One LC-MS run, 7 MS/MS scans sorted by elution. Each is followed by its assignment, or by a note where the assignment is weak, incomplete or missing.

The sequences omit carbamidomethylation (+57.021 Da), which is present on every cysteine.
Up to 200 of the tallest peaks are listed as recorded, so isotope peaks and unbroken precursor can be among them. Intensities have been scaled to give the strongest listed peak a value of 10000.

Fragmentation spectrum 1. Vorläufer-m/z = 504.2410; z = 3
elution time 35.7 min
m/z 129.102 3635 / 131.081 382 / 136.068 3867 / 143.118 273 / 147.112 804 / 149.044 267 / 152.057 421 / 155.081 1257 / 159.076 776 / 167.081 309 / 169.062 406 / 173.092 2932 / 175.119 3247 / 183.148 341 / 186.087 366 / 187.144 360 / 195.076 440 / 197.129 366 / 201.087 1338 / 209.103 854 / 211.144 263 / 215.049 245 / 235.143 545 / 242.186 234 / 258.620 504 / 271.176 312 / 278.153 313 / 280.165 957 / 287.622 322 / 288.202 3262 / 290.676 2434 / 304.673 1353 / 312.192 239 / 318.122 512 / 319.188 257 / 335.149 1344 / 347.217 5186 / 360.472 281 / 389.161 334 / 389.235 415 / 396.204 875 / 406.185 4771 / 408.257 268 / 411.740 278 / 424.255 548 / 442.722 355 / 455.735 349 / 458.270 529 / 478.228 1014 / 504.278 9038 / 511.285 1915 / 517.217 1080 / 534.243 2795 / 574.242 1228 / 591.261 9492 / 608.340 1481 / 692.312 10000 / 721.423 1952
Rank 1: AEKLS(ph)PLTGQACR
Conf.: 0.99
Theoretical neutral mass: 1509.7011 Da
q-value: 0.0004
Protein match: A-kinase anchor protein 11 (AKAP11, Q9UKA4)
Peak identities: 175.119 -> y1 +R | 335.149 -> y2 +C | 406.185 -> y3 +A | 534.243 -> y4 +Q | 591.261 -> y5 +G | 692.312 -> y6 +T | 201.087 -> b2 +AE | 318.122 -> y2-NH3 | 389.161 -> y3-NH3 | 517.217 -> y4-NH3 | 574.242 -> y5-NH3 | 287.622 -> y5-NH3^2 | 442.722 -> y8-H2O^2 | 424.255 -> b4-H2O | 511.285 -> b5-H3PO4 | 608.340 -> b6-H3PO4 | 304.673 -> b6-H3PO4^2 | 721.423 -> b7-H3PO4 | 411.740 -> b8-H3PO4^2 | 173.092 -> a2 | 131.081 -> int. TG-CO | 159.076 -> int. TG | 183.148 -> int. PL-CO | 186.087 -> int. GQ | 211.144 -> int. PL | 242.186 -> int. KL | 312.192 -> int. PLT

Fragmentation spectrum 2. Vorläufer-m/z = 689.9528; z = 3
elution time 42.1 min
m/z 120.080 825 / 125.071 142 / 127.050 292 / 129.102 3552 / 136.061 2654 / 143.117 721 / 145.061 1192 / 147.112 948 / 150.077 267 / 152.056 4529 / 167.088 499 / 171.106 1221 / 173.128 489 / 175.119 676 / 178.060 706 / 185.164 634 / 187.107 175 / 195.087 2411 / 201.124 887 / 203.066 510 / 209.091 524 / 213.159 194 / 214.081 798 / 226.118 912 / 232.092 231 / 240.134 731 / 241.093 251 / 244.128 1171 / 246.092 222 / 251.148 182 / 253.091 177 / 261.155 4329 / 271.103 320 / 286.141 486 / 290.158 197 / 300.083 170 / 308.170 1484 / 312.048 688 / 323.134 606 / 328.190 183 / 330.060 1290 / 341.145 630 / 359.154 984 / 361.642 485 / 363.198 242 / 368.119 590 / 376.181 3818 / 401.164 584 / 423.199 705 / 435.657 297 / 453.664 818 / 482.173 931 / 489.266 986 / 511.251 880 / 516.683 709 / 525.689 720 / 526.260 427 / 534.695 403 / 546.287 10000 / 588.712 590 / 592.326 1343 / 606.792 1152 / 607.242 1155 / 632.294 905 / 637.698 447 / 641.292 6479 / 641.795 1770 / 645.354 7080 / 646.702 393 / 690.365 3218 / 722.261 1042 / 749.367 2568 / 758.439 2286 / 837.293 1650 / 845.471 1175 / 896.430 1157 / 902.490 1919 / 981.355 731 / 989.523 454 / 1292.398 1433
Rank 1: GHLDS(ph)DDDSGSGSLVGIDNK
Conf.: 0.95
Theoretical neutral mass: 2066.8430 Da
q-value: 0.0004
Protein match: TSC22 domain family protein 4 (TSC22D4, Q9Y3Q8)
Peak identities: 147.112 -> y1 +K | 261.155 -> y2 +N | 376.181 -> y3 +D | 489.266 -> y4 +I | 546.287 -> y5 +G | 645.354 -> y6 +V | 758.439 -> y7 +L | 845.471 -> y8 +S | 902.490 -> y9 +G | 989.523 -> y10 +S | 195.087 -> b2 +GH | 308.170 -> b3 +L | 423.199 -> b4 +D | 129.102 -> y1-H2O | 244.128 -> y2-NH3 | 359.154 -> y3-NH3 | 290.158 -> b3-H2O | 607.242 -> b6-H3PO4 | 361.642 -> b7-H3PO4^2 | 837.293 -> b8-H3PO4 | 981.355 -> b10-H3PO4 | 534.695 -> b11-H3PO4^2 | 1292.398 -> b13-H2O | 646.702 -> b13-H2O^2 | 127.050 -> int. SG-H2O | 145.061 -> int. SG | 173.128 -> int. SL-CO | 185.164 -> int. LV-CO | 201.124 -> int. SL | 203.066 -> int. DS | 213.159 -> int. LV | 214.081 -> int. SGS-H2O | 232.092 -> int. SGS | 251.148 -> int. HL | 286.141 -> int. GID

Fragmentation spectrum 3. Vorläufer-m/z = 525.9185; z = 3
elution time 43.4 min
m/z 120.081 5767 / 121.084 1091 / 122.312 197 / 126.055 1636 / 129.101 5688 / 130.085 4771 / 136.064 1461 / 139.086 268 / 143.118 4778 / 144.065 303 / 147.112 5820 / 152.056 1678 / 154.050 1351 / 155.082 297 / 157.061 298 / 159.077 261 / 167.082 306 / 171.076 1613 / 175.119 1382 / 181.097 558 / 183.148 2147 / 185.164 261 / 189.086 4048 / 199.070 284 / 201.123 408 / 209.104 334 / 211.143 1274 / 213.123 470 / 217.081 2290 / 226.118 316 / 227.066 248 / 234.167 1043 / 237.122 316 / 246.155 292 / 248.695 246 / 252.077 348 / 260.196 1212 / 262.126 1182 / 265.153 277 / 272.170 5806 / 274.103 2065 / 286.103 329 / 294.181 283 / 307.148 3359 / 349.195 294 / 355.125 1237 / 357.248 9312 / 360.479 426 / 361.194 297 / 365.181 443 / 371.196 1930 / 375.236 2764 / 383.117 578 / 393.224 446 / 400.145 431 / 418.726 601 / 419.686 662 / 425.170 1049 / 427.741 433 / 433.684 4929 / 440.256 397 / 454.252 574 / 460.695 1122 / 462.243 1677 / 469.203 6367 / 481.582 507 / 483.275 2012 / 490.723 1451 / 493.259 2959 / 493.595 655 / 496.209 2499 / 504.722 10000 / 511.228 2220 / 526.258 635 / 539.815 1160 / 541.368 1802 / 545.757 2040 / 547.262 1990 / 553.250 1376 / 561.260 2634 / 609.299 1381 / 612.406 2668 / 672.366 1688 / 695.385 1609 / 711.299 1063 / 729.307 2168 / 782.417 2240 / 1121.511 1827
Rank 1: S(ph)DTNLSEHAAIPLK
Conf.: 0.85
Alternative assignments: SDT(ph)NLSEHAAIPLK, probability 0.10
Theoretical neutral mass: 1574.7342 Da
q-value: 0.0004
Protein match: Dedicator of cytokinesis protein 2 (DOCK2, Q92608)
Peak identities, assuming the first: 147.112 -> y1 +K | 260.196 -> y2 +L | 357.248 -> y3 +P | 541.368 -> y5 +AI | 612.406 -> y6 +A | 375.236 -> y7^2 +H | 483.275 -> y9^2 +SE | 539.815 -> y10^2 +L | 129.101 -> y1-H2O | 130.085 -> y1-NH3 | 286.103 -> b3-H3PO4 | 400.145 -> b4-H3PO4 | 729.307 -> b7-H3PO4 | 433.684 -> b8-H3PO4^2 | 469.203 -> b9-H3PO4^2 | 504.722 -> b10-H3PO4^2 | 1121.511 -> b11-H3PO4 | 561.260 -> b11-H3PO4^2 | 493.259 -> p-H3PO4^3 | 183.148 -> int. IP-CO | 189.086 -> int. DT-CO | 199.070 -> int. DT-H2O | 201.123 -> int. LS | 209.104 -> int. HA | 211.143 -> int. IP | 217.081 -> int. DT | 393.224 -> int. HAAI | 493.595 -> p-H3PO4^3+i

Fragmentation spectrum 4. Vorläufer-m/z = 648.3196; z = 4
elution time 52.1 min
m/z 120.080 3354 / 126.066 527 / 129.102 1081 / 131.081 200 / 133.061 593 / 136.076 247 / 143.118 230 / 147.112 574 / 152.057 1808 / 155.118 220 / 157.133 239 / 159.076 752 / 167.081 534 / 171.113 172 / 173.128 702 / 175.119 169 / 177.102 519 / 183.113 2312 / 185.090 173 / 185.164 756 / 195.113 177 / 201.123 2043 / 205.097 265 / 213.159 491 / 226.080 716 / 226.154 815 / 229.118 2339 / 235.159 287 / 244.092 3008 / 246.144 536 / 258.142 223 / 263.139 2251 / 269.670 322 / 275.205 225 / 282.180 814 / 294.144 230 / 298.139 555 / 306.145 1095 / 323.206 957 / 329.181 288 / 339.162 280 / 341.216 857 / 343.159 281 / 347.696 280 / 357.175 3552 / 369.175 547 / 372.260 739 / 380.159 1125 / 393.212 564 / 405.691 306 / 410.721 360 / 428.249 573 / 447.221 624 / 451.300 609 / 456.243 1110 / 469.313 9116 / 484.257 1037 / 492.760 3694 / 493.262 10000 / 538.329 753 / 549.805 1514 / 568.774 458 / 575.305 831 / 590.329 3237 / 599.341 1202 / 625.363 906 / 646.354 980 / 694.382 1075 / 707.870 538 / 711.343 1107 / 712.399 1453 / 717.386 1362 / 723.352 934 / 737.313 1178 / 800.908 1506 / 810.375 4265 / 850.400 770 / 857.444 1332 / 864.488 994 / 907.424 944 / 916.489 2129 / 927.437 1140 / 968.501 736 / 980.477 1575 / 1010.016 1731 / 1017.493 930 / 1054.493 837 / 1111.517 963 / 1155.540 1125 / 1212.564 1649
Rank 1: LDQVTGFLGEHGQLDGLSSS(ph)PPKK
Conf.: 0.98
Theoretical neutral mass: 2589.2476 Da
Protein match: UBX domain-containing protein 7 (UBXN7, O94888)
Peak identities: 147.112 -> y1 +K | 275.205 -> y2 +K | 372.260 -> y3 +P | 469.313 -> y4 +P | 235.159 -> y4^2 | 723.352 -> y6 +SS(ph) | 810.375 -> y7 +S | 405.691 -> y7^2 | 980.477 -> y9 +GL | 1017.493 -> y19^2 | 229.118 -> b2 +LD | 357.175 -> b3 +Q | 456.243 -> b4 +V | 129.102 -> y1-H2O | 451.300 -> y4-H2O | 538.329 -> y5-H3PO4 | 269.670 -> y5-H3PO4^2 | 625.363 -> y6-H3PO4 | 712.399 -> y7-H3PO4 | 968.501 -> y19-H3PO4^2 | 339.162 -> b3-H2O | 857.444 -> b8-NH3 | 201.123 -> a2 | 329.181 -> a3 | 428.249 -> a4 | 258.142 -> int. VTG | 306.145 -> int. TGF | 323.206 -> int. PPK | 343.159 -> int. DQV | 447.221 -> int. FLGE | 120.080 -> F immonium

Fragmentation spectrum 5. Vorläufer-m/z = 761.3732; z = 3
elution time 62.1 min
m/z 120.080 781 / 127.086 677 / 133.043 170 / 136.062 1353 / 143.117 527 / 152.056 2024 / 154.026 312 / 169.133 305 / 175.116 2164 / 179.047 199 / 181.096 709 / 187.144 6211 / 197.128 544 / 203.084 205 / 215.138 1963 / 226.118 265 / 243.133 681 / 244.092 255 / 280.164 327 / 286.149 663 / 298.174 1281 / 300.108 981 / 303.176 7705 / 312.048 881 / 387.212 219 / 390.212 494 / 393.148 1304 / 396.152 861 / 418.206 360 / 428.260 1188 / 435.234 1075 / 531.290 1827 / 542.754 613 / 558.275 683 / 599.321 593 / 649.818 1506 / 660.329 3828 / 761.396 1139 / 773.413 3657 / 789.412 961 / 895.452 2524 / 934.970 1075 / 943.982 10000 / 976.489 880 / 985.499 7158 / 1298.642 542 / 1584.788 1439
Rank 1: TIT(ph)PPDRYDSLGLLELDQR
Conf.: 0.99
Theoretical neutral mass: 2281.0991 Da
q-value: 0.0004
Protein match: RAC-beta serine/threonine-protein kinase (AKT2, P31751)
Peak identities: 175.116 -> y1 +R | 303.176 -> y2 +Q | 418.206 -> y3 +D | 531.290 -> y4 +L | 660.329 -> y5 +E | 773.413 -> y6 +L | 387.212 -> y6^2 | 789.412 -> y13^2 | 895.452 -> y15^2 +PD | 943.982 -> y16^2 +P | 215.138 -> b2 +TI | 396.152 -> b3 +T(ph) | 286.149 -> y2-NH3 | 435.234 -> y7-NH3^2 | 934.970 -> y16-H2O^2 | 985.499 -> y17-H3PO4^2 | 197.128 -> b2-H2O | 298.174 -> b3-H3PO4 | 1298.642 -> b12-H3PO4 | 649.818 -> b12-H3PO4^2 | 187.144 -> a2 | 243.133 -> int. LE | 244.092 -> int. DQ

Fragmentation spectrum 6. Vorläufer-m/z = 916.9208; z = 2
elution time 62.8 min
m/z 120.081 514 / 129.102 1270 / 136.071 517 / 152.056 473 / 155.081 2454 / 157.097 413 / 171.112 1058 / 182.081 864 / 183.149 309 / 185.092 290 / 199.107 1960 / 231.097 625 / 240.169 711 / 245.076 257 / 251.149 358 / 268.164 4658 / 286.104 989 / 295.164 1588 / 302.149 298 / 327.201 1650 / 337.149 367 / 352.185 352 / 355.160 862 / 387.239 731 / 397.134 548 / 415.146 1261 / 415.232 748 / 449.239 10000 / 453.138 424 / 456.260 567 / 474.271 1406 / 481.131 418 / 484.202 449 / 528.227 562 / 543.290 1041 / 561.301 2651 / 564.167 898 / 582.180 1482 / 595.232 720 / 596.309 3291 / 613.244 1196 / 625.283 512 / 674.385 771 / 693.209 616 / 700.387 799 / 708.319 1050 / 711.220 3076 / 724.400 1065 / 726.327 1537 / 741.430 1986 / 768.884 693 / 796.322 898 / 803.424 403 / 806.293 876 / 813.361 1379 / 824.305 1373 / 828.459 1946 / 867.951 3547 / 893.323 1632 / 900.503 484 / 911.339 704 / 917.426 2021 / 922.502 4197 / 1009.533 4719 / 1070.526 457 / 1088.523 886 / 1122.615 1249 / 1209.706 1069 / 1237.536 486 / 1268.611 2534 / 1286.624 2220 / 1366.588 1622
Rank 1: TPSS(ph)EEISPTKFPGLY
Conf.: 0.50
Alternative assignments: TPS(ph)SEEISPTKFPGLY, probability 0.50
Protein match: RalA-binding protein 1 (RALBP1, Q15311)
Peak identities, assuming the first: 182.081 -> y1 +Y | 295.164 -> y2 +L | 352.185 -> y3 +G | 449.239 -> y4 +P | 596.309 -> y5 +F | 724.400 -> y6 +K | 922.502 -> y8 +PT | 1009.533 -> y9 +S | 1122.615 -> y10 +I | 199.107 -> b2 +TP | 453.138 -> b4 +SS(ph) | 582.180 -> b5 +E | 711.220 -> b6 +E | 824.305 -> b7 +I | 911.339 -> b8 +S | 1237.536 -> b11 +PTK | 768.884 -> y14-H3PO4^2 | 355.160 -> b4-H3PO4 | 484.202 -> b5-H3PO4 | 564.167 -> b5-H2O | 613.244 -> b6-H3PO4 | 693.209 -> b6-H2O | 726.327 -> b7-H3PO4 | 806.293 -> b7-H2O | 813.361 -> b8-H3PO4 | 893.323 -> b8-H2O | 1286.624 -> b12-H3PO4 | 1366.588 -> b12-H2O | 171.112 -> a2 | 155.081 -> int. PG | 157.097 -> int. PS-CO | 185.092 -> int. PS | 268.164 -> int. PGL | 302.149 -> int. FPG | 327.201 -> int. PTK | 415.232 -> int. FPGL | 474.271 -> int. PTKF | 481.131 -> int. PSS(ph)E | 120.081 -> F immonium

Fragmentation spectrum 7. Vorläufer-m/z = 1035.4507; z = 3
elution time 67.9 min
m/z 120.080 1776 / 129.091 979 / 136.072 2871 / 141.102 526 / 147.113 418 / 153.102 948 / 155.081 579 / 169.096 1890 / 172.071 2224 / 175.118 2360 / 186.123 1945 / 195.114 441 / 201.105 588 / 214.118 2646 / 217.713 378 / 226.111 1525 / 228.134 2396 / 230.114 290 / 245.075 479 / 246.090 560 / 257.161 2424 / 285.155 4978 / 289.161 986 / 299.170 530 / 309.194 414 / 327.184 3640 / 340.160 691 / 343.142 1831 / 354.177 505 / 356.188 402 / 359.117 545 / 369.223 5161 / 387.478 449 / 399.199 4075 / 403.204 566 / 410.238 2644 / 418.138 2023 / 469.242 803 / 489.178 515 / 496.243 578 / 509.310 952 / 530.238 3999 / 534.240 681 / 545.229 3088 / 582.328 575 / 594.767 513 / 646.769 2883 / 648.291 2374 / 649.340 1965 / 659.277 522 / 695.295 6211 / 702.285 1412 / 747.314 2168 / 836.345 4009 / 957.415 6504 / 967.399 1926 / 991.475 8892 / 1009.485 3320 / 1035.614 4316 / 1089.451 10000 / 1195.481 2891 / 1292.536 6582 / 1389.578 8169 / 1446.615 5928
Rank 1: (carb)-GAINMGDAFSP(ox)APAGNQGPPPMMGMNMNNR
Conf.: 0.55
Alternative assignments: (carb)-GAINM(ox)GDAFSPAPAGNQGPPPMMGMNMNNR, probability 0.30
Protein match: Paraspeckle component 1 (PSPC1, Q8WXF1)
Peak identities, assuming the first: 175.118 -> y1 +R | 289.161 -> y2 +N | 403.204 -> y3 +N | 534.240 -> y4 +M | 648.291 -> y5 +N | 836.345 -> y7 +GM | 967.399 -> y8 +M | 1195.481 -> y10 +PM | 1292.536 -> y11 +P | 646.769 -> y11^2 | 1389.578 -> y12 +P | 695.295 -> y12^2 | 1446.615 -> y13 +G | 957.415 -> y18^2 | 172.071 -> b2 +(carb)-GA | 285.155 -> b3 +I | 399.199 -> b4 +N | 530.238 -> b5 +M | 702.285 -> b7 +GD | 257.161 -> a3 | 141.102 -> int. AP-CO | 155.081 -> int. GP | 169.096 -> int. AP | 195.114 -> int. PP | 228.134 -> int. IN | 246.090 -> int. NM | 299.170 -> int. AIN | 340.160 -> int. PAGN | 418.138 -> int. NMGD | 120.080 -> F immonium

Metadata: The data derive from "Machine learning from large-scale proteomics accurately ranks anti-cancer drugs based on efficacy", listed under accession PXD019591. Sample organism: Homo sapiens. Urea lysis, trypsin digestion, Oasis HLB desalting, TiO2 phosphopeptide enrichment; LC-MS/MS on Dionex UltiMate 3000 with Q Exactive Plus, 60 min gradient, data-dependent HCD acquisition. Protease: trypsin. The peptides were measured on Q Exactive Plus.